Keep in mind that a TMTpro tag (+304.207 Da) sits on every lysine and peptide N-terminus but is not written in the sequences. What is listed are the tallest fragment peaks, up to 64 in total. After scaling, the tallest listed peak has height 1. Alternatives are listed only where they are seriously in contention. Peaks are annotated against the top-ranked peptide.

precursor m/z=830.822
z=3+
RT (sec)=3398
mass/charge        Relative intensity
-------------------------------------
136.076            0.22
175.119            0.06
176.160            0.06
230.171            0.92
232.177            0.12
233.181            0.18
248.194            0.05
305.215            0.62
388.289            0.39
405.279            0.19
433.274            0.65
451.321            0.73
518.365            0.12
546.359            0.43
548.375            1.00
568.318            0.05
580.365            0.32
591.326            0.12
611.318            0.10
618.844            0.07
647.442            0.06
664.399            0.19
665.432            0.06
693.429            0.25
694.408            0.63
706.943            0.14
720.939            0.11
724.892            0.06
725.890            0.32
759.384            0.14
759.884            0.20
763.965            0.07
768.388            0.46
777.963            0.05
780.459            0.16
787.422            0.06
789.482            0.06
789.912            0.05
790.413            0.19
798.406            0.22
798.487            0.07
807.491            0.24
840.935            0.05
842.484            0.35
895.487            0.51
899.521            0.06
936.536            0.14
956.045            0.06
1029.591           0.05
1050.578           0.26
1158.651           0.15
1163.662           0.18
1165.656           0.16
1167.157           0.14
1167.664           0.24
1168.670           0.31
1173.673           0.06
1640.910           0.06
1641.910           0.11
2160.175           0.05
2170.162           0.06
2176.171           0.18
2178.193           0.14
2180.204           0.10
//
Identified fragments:
* 451.321 = y1 +K
* 580.365 = y2 +E
* 694.408 = y3 +N
* 807.491 = y4 +I
* 936.536 = y5 +E
* 1050.578 = y6 +N
* 1163.662 = y7 +L
* 798.487 = y8++ +K
* 899.521 = y10++ +SD
* 1029.591 = y12++ +LF
* 433.274 = b1 +Q
* 546.359 = b2 +L
* 693.429 = b3 +F
* 780.459 = b4 +S
* 895.487 = b5 +D
* 664.399 = b6++ +K
* 720.939 = b7++ +L
* 777.963 = b8++ +N
* 842.484 = b9++ +E
* 956.045 = b11++ +IN
* 789.482 = y4-H2O
* 405.279 = a1
* 518.365 = a2
* 665.432 = a3
* 305.215 = tag ion
Leading candidate: QLFSDKLNEINEK, 99%
Chemical formula: C93[13C]21H187N21[15N]6O33 | Theoretical neutral mass: 2489.4311 Da | Backbone bonds with an ion: 12 of 12 | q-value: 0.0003 | Protein: Carbamoyl-phosphate synthase [ammonia], mitochondrial (Cps1, Q8C196) | Protein's organism: Mus musculus | Measured neutral mass: 2489.444 Da | Residues the ladder does not order: none

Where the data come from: This one is from Mus musculus. Recorded for this sample: run type: fraction series; material: white adipose tissue; fraction: basic pH reverse phase fraction 40. Protease for the digest: trypsin. The spectra come from Q Exactive HF, and fragmentation was by HCD.